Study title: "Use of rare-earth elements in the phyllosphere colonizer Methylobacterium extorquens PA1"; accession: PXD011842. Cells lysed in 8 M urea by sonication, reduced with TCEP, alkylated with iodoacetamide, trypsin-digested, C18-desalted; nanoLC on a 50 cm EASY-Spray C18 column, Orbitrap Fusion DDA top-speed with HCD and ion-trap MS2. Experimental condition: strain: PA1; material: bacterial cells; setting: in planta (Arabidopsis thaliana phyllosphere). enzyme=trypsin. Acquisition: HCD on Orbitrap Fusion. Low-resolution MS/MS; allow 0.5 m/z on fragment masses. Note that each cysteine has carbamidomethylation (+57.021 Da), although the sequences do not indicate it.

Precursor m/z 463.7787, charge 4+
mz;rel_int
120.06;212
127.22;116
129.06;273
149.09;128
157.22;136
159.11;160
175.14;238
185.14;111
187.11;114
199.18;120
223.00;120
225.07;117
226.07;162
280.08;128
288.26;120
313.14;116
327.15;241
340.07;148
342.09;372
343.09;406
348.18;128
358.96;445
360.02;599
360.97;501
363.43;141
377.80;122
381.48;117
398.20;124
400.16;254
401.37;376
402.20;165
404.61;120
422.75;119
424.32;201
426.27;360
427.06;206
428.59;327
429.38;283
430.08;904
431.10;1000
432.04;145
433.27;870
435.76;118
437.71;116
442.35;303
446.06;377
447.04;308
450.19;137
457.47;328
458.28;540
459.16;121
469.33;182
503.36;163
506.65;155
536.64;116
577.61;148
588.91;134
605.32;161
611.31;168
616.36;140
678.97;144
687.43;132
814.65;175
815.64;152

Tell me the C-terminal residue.
Arginine, R.

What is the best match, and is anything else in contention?
RLGVAGGALDKNWILLR (almost certain, 99%)

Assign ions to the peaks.
129.06 a_1, 159.11 immonium W, 175.14 y_1, 288.26 y_2, 327.15 b_3, 342.09 b_8++, 398.20 b_9++ or a_4, 401.37 y_3, 426.27 b_4, 611.31 b_7, 814.65 y_6

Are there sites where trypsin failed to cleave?
After R1 and K11; 2 in total.

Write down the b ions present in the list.
b3, b4, b7 and b8.